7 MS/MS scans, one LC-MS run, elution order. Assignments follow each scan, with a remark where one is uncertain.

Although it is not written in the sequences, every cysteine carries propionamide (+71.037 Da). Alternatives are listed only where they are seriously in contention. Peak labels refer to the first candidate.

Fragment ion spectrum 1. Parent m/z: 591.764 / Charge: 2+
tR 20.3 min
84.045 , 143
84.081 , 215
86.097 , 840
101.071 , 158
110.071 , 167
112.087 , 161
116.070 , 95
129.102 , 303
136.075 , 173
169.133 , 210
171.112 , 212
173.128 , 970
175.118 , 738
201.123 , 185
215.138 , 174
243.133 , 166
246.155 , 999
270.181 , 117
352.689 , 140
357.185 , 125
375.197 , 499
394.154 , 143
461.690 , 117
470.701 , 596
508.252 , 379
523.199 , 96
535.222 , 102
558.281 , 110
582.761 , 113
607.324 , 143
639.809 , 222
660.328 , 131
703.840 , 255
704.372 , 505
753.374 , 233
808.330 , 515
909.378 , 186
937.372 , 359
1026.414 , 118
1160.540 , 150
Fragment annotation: no assignments
Best hit: unknown

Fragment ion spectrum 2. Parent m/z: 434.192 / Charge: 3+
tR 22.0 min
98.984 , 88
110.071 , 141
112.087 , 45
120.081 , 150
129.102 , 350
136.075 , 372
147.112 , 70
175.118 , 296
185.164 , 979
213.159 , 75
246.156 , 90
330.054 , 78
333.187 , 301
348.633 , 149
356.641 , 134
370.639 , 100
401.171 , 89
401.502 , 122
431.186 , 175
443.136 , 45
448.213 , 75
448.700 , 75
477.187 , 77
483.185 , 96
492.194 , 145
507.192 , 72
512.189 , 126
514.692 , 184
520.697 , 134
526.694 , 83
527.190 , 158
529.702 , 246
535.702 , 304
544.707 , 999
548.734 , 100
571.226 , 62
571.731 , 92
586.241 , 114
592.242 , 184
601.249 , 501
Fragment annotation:
175.12  y1 +R
246.16  y2 +A
333.19  y3 +S
544.71  y10++
601.25  y11++ +I
401.17  y11+++
213.16  b2 +VI
348.63  y6-NH3++
507.19  y9-H2O++
535.70  y10-H2O++
592.24  y11-H2O++
185.16  a2
112.09  imm(R-NH3)
401.50  y11+++ iso1
Best hit: VIGSGCNLDSAR, carrying a calcium ion in place of two protons (+37.947 Da) at an undetermined site (prob. 40%)

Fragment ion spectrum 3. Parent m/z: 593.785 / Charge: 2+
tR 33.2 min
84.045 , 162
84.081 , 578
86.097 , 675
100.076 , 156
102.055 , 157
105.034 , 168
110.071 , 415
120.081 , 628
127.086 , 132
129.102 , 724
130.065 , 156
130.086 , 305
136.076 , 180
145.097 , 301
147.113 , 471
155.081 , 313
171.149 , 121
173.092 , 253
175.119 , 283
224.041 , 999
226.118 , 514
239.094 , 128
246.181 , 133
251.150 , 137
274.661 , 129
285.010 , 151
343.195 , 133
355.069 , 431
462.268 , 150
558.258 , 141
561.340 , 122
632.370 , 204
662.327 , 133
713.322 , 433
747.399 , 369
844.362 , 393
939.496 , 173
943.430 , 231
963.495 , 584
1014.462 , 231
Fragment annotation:
147.11  y1 +K
713.32  y6
844.36  y7 +M
943.43  y8 +V
1014.46  y9 +A
558.26  y10++ +T
173.09  b2 +AT
343.20  b4 +AV
129.10  y1-H2O
130.09  y1-NH3
155.08  b2-H2O
226.12  b3-H2O
145.10  a2
84.05  imm(Q-NH3)
84.08  imm(K-NH3)
120.08  imm(F)
Best hit: ATAVMPDGQFK, carrying a sodium ion in place of a proton (+21.982 Da) at an undetermined site (prob. 90%)

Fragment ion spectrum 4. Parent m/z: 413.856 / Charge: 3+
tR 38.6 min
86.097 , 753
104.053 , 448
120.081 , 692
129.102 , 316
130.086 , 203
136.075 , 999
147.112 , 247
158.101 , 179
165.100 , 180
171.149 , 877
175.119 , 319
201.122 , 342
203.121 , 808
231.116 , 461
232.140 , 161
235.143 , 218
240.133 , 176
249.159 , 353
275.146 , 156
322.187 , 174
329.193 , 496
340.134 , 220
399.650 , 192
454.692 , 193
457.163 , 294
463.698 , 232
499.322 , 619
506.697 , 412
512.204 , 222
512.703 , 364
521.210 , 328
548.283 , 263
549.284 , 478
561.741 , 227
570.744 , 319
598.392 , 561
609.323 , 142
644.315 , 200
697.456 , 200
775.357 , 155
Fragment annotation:
147.11  y1 +K
644.32  y6
775.36  y7 +M
521.21  y9++ +D(ca)L
570.74  y10++ +V
129.10  y1-H2O
130.09  y1-NH3
512.20  y9-H2O++
561.74  y10-H2O++
171.15  a2
86.10  imm(L/I)
104.05  imm(M)
Best hit: VVDLMAHMASK plus a calcium ion in place of two protons (+37.947 Da), site not determined (prob. 90%)

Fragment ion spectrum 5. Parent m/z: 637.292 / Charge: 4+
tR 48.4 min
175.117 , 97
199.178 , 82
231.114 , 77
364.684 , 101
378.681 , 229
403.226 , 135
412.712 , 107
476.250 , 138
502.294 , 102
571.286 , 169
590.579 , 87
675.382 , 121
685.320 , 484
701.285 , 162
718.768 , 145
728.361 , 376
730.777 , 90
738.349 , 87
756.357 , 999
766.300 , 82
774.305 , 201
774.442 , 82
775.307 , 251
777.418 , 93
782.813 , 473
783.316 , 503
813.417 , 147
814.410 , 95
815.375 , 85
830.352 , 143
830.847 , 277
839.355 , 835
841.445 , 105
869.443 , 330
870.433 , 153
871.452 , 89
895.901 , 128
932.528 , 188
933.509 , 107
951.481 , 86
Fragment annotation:
403.23  y4
502.29  y5 +V
777.42  y7 +FQ
701.29  y12++
782.81  y13++ +Y
839.36  y14++ +I
895.90  y15++ +I
685.32  b6
756.36  b7 +A
378.68  b7++
869.44  b8 +I
774.31  y13-NH3++
830.35  y14-H2O++
830.85  y14-NH3++
738.35  b7-H2O
728.36  a7
841.45  a8
783.32  y13++ iso1
Best hit: TSRPENAIIYNNNEDFQVGQAK and a calcium ion in place of two protons (+37.947 Da), position not fixed by the fragments (prob. 40%)

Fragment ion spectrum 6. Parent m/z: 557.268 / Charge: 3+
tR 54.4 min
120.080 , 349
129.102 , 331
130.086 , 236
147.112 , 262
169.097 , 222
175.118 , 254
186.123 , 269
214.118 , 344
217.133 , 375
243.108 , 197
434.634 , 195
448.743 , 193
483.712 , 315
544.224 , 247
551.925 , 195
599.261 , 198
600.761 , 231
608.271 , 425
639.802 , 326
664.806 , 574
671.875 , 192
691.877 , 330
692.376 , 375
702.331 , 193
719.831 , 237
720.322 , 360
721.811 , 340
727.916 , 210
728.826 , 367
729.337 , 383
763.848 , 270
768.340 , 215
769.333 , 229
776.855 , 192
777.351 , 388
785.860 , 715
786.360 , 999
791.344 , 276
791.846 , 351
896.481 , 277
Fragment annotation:
147.11  y1 +K
608.27  y11++
664.81  y12++ +I
785.86  y14++ +NQ
214.12  b2 +VN
129.10  y1-H2O
130.09  y1-NH3
599.26  y11-H2O++
719.83  y13-H2O++
720.32  y13-NH3++
776.86  y14-H2O++
777.35  y14-NH3++
186.12  a2
786.36  y14++ iso1
Best hit: VNQIGSVTEAIQACK and a calcium ion in place of two protons (+37.947 Da), position not fixed by the fragments (prob. 30%)

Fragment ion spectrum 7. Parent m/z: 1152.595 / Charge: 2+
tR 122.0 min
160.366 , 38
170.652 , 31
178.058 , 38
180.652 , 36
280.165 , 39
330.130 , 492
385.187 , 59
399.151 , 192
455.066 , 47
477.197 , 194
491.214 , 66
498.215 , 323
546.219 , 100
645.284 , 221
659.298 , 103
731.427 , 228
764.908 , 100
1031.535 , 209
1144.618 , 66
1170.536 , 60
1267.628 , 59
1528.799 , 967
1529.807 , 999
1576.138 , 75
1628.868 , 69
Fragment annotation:
731.43  y7
1031.54  y10 +GQN(deam)
1144.62  y11 +L
1528.80  y14 +PCI
764.91  y14++
330.13  b3 +DDV
477.20  b4 +F
659.30  b6-H2O
385.19  internal PCI
1529.81  y14 iso1
Best hit: DDVFLSVPCILGQN(deam)GISDLVK (prob. 90%)

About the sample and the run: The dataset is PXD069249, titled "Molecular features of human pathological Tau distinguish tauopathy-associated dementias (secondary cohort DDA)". Species sampled: Homo sapiens. Pathological Tau was isolated from post-mortem brain tissue of people with different tauopathies to find disease-specific molecular features. This subset compares progressive supranuclear palsy, corticobasal degeneration and Pick's disease in one brain region (Brodmann area 39). Sample conditions: material: brain tissue, Brodmann area 39; extract: sarkosyl-insoluble fraction; clinical group: Pick's disease. enzyme=trypsin. Measured on Q Exactive HF (HCD).